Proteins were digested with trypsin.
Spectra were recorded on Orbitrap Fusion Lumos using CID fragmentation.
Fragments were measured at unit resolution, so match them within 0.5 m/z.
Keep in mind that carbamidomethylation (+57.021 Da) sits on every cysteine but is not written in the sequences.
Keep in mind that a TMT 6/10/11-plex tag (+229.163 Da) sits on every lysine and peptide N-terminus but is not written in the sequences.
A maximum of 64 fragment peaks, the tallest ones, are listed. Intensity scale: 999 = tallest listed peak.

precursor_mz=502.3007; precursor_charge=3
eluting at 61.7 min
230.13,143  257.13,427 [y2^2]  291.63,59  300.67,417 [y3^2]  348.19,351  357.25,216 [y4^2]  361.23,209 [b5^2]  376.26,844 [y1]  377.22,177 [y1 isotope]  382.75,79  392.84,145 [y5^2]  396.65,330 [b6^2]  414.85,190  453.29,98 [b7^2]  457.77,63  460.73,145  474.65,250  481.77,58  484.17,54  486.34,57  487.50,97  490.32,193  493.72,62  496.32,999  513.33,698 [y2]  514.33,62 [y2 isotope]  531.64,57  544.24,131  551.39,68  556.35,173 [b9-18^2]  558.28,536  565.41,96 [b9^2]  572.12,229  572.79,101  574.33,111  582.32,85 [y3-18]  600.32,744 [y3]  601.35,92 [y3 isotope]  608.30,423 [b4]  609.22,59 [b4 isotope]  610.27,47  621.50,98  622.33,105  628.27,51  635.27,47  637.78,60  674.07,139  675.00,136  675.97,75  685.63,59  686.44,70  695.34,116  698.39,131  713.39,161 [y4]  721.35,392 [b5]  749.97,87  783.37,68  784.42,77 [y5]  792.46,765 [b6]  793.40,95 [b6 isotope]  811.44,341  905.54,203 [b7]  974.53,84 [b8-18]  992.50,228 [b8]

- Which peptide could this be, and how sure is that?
  GSSFIALSHK - very high, 99%